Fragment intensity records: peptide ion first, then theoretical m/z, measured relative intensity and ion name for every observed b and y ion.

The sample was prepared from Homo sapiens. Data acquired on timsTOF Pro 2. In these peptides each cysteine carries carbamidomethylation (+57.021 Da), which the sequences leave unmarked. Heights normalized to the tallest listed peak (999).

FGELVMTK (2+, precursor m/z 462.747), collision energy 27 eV
248.160 <314>[y2]  334.140 <379>[b3]  379.201 <999>[y3]  478.269 <333>[y4]  591.353 <527>[y5]
720.396 <407>[y6]  777.417 <481>[y7]

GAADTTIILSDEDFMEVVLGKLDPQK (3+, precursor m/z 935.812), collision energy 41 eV
315.130 <782>[b4]  372.224 <383>[y3]  416.178 <400>[b5]  517.225 <999>[b6]  630.309 <483>[b7]
743.393 <716>[b8]  785.452 <166>[y7]  856.477 <549>[b9]  931.964 <516>[y16++]  975.480 <549>[y17++]
997.604 <183>[y9]  1032.022 <849>[y18++]  1088.564 <733>[y19++]  1096.672 <533>[y10]  1145.106 <633>[y20++]
1225.715 <716>[y11]  1339.186 <266>[y24++]  1356.755 <166>[y12]

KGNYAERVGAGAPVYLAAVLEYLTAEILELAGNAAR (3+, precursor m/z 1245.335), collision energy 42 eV
317.193 <145>[y3]  488.254 <999>[b9++]  488.258 <539>[y5]  559.295 <697>[y6]  767.394 <171>[b15++]
801.421 <302>[y8]  1027.589 <329>[y10]  1065.571 <131>[b21++]  1147.102 <342>[b22++]  1156.632 <145>[y11]
1203.644 <683>[b23++]  1227.669 <145>[y12]  1254.168 <131>[b24++]  1280.705 <460>[y24++]  1289.687 <486>[b25++]
1328.717 <131>[y13]  1354.208 <131>[b26++]  1410.750 <408>[b27++]  1467.292 <276>[b28++]  1531.813 <145>[b29++]
1533.781 <145>[b15]  1623.874 <447>[b31++]

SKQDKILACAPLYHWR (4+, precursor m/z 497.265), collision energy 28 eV
294.161 <999>[b5++]  344.193 <529>[b3]  436.232 <329>[y6++]  459.220 <129>[b4]  471.751 <341>[y7++]
498.257 <270>[y3]  587.285 <118>[y9++]  587.315 <317>[b5]  661.320 <129>[y4]  700.399 <458>[b6]
774.405 <141>[y5]  813.483 <646>[b7]  871.457 <306>[y6]  942.494 <388>[y7]  1102.525 <235>[y8]

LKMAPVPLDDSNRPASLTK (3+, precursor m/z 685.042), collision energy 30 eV
242.186 <411>[b2]  369.223 <729>[b7++]  373.227 <858>[b3]  444.264 <494>[b4]  487.275 <705>[y9++]
544.788 <435>[y10++]  616.366 <129>[y6]  640.385 <494>[b6]  707.370 <552>[y13++]  756.904 <353>[y14++]
805.431 <999>[y15++]  840.949 <482>[y16++]  906.470 <141>[y17++]  954.006 <458>[b18++]  965.549 <118>[b9]
970.517 <705>[y18++]  1088.569 <118>[y10]  1316.680 <235>[y12]  1413.733 <270>[y13]

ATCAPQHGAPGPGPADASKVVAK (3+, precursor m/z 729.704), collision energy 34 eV
333.123 <729>[b3]  416.287 <500>[y4]  493.287 <459>[y10++]  524.735 <823>[b11++]  570.325 <729>[y12++]
601.772 <878>[b13++]  647.362 <621>[y14++]  685.817 <999>[b15++]  702.451 <904>[y7]  766.330 <378>[b7]
817.478 <661>[y8]  823.352 <149>[b8]  888.515 <149>[y9]  892.476 <459>[y19++]  894.389 <149>[b9]
927.995 <364>[y20++]  985.568 <135>[y10]  1048.463 <135>[b11]  1202.537 <702>[b13]  1364.753 <472>[y15]

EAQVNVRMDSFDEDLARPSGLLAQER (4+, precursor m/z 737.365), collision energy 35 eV
304.162 <300>[y2]  329.146 <451>[b3]  428.214 <436>[b4]  432.220 <165>[y3]  485.769 <376>[y9++]
503.257 <999>[y4]  563.820 <646>[y10++]  599.339 <406>[y11++]  616.341 <503>[y5]  655.881 <571>[y12++]
713.394 <548>[y13++]  729.425 <83>[y6]  777.915 <338>[y14++]  786.447 <75>[y7]  835.429 <383>[y15++]
873.479 <323>[y8]  908.963 <285>[y16++]  928.467 <83>[b8]  952.479 <421>[y17++]  970.532 <376>[y9]
1009.993 <83>[y18++]  1075.513 <98>[y19++]  1130.526 <158>[b10]

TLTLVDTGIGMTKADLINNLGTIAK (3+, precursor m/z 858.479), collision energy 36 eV
215.139 <370>[b2]  316.187 <562>[b3]  331.234 <48>[y3]  415.740 <476>[y8++]  429.271 <303>[b4]
432.282 <216>[y4]  489.303 <226>[y5]  528.339 <240>[b5]  528.824 <250>[y10++]  602.387 <96>[y6]
643.366 <451>[b6]  685.904 <53>[y13++]  716.430 <293>[y7]  736.428 <125>[y14++]  744.414 <48>[b7]
759.398 <274>[b15++]  801.435 <187>[b8]  801.948 <48>[y15++]  830.459 <403>[y16++]  830.473 <192>[y8]
887.001 <216>[y17++]  914.519 <130>[b9]  915.511 <274>[y18++]  943.557 <173>[y9]  966.035 <298>[y19++]
971.541 <240>[b10]  1023.549 <557>[y20++]  1043.067 <178>[b20++]  1056.641 <298>[y10]  1073.083 <221>[y21++]
1102.581 <197>[b11]  1129.625 <389>[y22++]  1171.668 <183>[y11]  1180.149 <999>[y23++]  1236.691 <48>[y24++]
1242.705 <110>[y12]  1517.788 <48>[b15]  1659.910 <48>[y16]

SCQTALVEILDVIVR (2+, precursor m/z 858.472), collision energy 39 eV
248.070 <187>[b2]  274.187 <259>[y2]  376.129 <361>[b3]  387.271 <367>[y3]  477.176 <451>[b4]
486.340 <156>[y4]  548.213 <536>[b5]  601.367 <373>[y5]  661.297 <644>[b6]  714.451 <397>[y6]
760.366 <169>[b7]  827.535 <439>[y7]  889.408 <162>[b8]  956.578 <740>[y8]  1002.492 <138>[b9]
1055.646 <782>[y9]  1168.730 <999>[y10]  1239.767 <548>[y11]  1329.672 <150>[b12]  1340.815 <439>[y12]
1468.873 <84>[y13]

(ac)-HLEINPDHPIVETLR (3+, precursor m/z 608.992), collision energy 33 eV
389.251 <162>[y3]  414.253 <911>[y7++]  482.782 <999>[y8++]  518.293 <338>[y4]  540.296 <338>[y9++]
588.822 <823>[y10++]  617.362 <411>[y5]  702.386 <705>[y12++]  730.446 <852>[y6]  746.383 <455>[b6]
766.907 <191>[y13++]  827.499 <162>[y7]  964.557 <632>[y8]  1079.584 <397>[y9]  1290.680 <514>[y11]